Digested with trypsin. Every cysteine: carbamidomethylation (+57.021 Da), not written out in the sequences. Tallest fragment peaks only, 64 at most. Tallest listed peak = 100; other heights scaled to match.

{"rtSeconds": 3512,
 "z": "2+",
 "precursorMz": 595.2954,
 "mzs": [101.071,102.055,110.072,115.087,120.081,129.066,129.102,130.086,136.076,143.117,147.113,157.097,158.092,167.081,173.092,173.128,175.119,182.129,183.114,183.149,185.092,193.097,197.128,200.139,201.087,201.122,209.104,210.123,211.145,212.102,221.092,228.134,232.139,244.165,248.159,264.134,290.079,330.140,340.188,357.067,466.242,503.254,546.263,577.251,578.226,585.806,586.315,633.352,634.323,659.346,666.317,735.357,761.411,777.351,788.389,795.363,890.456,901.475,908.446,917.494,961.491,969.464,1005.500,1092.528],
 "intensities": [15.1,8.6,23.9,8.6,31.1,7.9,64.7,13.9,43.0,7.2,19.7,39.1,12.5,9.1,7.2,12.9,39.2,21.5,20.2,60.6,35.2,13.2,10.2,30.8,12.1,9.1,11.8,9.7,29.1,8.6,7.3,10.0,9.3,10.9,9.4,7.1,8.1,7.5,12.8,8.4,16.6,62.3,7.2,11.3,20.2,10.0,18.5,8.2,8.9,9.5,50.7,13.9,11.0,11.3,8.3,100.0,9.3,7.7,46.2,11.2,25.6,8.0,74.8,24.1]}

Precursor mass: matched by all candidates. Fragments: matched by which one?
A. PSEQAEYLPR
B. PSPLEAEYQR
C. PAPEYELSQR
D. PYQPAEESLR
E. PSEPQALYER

B.

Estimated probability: 99%
Explained peaks: 101.07 = Q immonium, 102.06 = E immonium, 136.08 = Y immonium, 157.10 = a2, 158.09 = y1-17, 167.08 = b2-18, 173.09 = int EA-28, 175.12 = y1, 183.15 = int PL-28, 185.09 = b2, 201.09 = int EA, 211.15 = int PL, 264.13 = b3-18, 340.19 = int PLE, 466.24 = y3, 503.25 = y8^2, 666.32 = y5, 777.35 = y6-18, 795.36 = y6, 908.45 = y7, 1005.50 = y8, 1092.53 = y9